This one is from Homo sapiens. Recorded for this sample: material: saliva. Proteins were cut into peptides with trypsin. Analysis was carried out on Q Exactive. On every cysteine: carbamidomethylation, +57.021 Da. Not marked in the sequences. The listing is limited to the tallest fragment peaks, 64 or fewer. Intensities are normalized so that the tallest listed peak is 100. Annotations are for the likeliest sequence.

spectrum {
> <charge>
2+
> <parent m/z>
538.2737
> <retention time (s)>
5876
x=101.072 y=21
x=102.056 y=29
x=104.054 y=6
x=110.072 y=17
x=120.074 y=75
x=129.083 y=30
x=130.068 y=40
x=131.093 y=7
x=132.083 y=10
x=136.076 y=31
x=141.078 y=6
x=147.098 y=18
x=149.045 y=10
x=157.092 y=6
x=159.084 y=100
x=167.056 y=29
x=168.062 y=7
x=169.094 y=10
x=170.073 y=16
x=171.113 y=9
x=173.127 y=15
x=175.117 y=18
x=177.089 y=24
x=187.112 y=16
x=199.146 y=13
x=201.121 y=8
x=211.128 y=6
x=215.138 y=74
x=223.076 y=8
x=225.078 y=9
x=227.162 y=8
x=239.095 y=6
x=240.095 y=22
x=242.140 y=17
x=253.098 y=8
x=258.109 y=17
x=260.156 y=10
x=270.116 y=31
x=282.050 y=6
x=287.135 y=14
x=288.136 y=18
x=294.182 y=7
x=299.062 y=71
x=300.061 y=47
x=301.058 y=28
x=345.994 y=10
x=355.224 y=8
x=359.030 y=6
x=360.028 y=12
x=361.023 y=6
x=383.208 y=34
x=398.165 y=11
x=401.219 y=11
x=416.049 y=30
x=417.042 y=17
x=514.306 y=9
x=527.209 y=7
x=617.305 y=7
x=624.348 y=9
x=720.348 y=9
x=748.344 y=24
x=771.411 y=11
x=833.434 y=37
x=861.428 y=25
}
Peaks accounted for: y2 +GT 177.089, b2 +WT 288.136, b3 +L 401.219, b4 +L 514.306, b6 +QE 771.411, y1-18 102.056, y3-18 287.135, b3-18 383.208, b5-18 624.348, Imm-Q 101.072
Best candidate: WTLLQEQGT [75%]